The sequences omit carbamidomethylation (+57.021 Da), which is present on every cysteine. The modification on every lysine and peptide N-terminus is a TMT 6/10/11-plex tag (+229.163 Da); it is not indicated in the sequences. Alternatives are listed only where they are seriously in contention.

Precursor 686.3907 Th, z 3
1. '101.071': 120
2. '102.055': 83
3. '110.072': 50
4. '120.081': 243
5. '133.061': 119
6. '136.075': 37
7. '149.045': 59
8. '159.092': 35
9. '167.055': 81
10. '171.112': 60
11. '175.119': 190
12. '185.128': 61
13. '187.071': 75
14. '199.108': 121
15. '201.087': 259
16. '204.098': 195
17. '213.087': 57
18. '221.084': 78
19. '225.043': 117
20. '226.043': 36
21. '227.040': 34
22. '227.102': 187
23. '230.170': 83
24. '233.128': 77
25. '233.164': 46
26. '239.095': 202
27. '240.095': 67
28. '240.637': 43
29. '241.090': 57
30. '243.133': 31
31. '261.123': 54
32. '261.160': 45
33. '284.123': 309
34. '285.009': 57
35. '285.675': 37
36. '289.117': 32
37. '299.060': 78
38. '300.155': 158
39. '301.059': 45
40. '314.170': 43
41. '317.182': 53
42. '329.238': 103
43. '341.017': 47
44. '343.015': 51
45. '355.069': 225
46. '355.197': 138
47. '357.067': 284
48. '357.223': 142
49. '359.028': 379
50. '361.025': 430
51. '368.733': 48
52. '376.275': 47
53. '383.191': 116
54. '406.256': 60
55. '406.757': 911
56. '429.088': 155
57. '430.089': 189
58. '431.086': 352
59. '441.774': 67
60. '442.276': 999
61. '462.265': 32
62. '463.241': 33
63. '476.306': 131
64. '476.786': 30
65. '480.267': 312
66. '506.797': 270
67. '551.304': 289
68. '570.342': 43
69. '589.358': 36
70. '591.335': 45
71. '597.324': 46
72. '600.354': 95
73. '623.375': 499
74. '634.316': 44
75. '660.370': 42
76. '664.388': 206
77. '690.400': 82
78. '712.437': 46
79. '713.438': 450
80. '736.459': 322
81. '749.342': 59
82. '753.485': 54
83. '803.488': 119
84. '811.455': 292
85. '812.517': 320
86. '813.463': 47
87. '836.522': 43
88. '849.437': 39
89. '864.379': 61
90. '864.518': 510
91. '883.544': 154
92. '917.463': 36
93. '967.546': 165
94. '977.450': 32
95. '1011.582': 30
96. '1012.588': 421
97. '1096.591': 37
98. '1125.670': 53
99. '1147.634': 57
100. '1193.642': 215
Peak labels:
101.071,Q immonium
102.055,E immonium
110.072,H immonium
120.081,F immonium
175.119,y(1)
230.170,whole tag
240.637,y(4)++
284.123,internal PEG
329.238,b(1)
383.191,internal PEGV
463.241,y(4)-NH3
476.306,b(2)
480.267,y(4)
551.304,y(5)
597.324,y(11)++
623.375,b(3)
664.388,y(6)
736.459,b(4)
811.455,y(7)
836.522,a(5)
864.518,b(5)
967.546,y(9)
1096.591,y(10)
1147.634,b(8)
1193.642,y(11)
Shortlist:
  VFFLQPEGVFLAPAHR - 0.99
Modifications: only the fixed ones
Formula: C97[13C]4H150N23[15N]O22
Theoretical neutral mass: 2056.1461 Da
Mass error: +2.0 ppm
Cleavages seen: 13 of 15
Order not fixed by the main ion series: P13-H15

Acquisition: Organism(s): Oceanidesulfovibrio marinus. The sample: run type: fraction series; strain: CS1; material: cells. Protease used: trypsin. Instrument used: Q Exactive Plus. Fragmentation used: HCD.